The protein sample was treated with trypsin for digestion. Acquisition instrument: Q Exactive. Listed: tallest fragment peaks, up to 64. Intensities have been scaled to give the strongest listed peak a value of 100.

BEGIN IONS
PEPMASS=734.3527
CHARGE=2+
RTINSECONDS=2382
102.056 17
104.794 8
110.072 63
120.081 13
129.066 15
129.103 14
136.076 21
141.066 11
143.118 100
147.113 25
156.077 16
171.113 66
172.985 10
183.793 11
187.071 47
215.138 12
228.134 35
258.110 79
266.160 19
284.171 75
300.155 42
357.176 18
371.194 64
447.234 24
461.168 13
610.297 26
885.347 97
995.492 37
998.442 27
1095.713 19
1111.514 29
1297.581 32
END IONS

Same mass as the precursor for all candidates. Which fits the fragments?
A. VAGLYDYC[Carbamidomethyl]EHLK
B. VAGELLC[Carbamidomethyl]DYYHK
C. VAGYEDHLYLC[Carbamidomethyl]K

Chosen: B (VAGELLC[Carbamidomethyl]DYYHK). Ion types: b and y; matched: 4 for A, 11 for B and 4 for C.

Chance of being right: 99%
Peak labels: 147.113 y1, 284.171 y2, 447.234 y3, 610.297 y4, 885.347 y6, 998.442 y7, 1111.514 y8, 1297.581 y10, 171.113 b2, 228.134 b3, 357.176 b4, 129.103 y1-H2O, 266.160 y2-H2O, 143.118 a2, 129.066 int. AG, 187.071 int. GE, 258.110 int. AGE, 300.155 int. GEL, 371.194 int. AGEL, 102.056 Imm-E, 110.072 Imm-H, 136.076 Imm-Y